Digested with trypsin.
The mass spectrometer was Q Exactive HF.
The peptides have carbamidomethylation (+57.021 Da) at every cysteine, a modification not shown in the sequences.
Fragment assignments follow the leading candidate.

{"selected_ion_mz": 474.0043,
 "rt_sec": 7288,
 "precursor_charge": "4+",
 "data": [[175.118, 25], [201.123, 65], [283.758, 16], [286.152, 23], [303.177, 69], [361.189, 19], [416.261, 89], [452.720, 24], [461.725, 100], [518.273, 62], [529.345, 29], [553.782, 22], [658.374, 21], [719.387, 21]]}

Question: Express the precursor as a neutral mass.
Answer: 1891.988 Da, i.e. (m/z − 1.00728) × 4.

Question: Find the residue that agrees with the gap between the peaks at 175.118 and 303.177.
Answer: The gap equals 128.059 and corresponds to glutamine (Q), which has a residue mass of 128.059.

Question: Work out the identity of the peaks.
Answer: y1 +R 175.118 | y2 +Q 303.177 | y3 +L 416.261 | y4 +L 529.345 | y12 2+ 719.387 | b6 2+ 361.189 | b8 2+ +SN 461.725 | b9 2+ +L 518.273 | b10 2+ +A 553.782 | y2-NH3 286.152 | b8-H2O 2+ 452.720

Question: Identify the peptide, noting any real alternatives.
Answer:
- GREIQHSNLAEELLQR: secure

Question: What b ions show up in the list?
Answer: b6, b8, b9 and b10.